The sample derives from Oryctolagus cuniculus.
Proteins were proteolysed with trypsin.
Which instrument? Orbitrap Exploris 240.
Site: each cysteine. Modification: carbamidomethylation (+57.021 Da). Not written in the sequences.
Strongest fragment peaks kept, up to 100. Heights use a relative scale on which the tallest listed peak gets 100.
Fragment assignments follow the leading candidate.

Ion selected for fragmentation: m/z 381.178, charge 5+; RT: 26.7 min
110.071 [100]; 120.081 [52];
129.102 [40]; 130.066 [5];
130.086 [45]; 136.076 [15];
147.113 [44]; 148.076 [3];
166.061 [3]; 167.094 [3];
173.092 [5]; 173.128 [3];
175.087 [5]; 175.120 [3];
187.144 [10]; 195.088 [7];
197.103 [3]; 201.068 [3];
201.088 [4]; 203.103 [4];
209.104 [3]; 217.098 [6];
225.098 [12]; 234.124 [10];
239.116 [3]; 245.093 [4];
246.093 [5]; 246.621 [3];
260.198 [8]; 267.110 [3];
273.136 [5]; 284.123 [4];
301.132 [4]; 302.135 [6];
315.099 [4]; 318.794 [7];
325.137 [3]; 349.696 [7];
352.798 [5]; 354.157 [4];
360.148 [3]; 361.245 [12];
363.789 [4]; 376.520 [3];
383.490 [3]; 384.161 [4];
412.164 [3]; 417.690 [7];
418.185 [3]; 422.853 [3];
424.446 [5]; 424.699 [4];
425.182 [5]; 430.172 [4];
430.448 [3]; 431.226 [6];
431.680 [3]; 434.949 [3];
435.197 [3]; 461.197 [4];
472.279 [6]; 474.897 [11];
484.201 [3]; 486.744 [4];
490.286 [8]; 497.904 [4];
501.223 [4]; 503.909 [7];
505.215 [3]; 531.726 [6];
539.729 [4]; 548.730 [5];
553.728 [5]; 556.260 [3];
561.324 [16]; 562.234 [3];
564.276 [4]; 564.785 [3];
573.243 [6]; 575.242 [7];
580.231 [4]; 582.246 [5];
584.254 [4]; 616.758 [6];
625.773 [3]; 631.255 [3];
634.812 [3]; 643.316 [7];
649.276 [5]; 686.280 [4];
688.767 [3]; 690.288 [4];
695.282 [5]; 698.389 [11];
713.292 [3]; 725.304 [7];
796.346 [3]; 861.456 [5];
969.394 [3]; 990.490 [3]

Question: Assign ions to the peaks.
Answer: y1 147.113 | y2 260.198 | y3 361.245 | y4 490.286 | y5 561.324 | y6 698.389 | y6²⁺ 349.696 | y7 861.456 | y7²⁺ 431.226 | y8 990.490 | y9²⁺ 564.276 | y9³⁺ 376.520 | y11²⁺ 643.316 | y12³⁺ 474.897 | y13³⁺ 503.909 | b2 246.093 | y1-H2O 129.102 | y1-NH3 130.086 | y4-H2O 472.279 | y8-H2O²⁺ 486.744 | HG-CO internal 167.094 | AE-CO internal 173.092 | HG internal 195.088 | SH-CO internal 197.103 | AE internal 201.088 | HA internal 209.104 | SH internal 225.098 | TH internal 239.116 | HE internal 267.110 | YH-CO internal 273.136 | AET-H2O internal 284.123 | YH internal 301.132 | AET internal 302.135 | HEY-H2O internal 412.164 | GTHE internal 425.182 | HEY internal 430.172 | Imm-H 110.071 | Imm-F 120.081 | Imm-Y 136.076

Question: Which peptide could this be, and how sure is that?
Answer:
* MNFSHGTHEYHAETIK (0.99)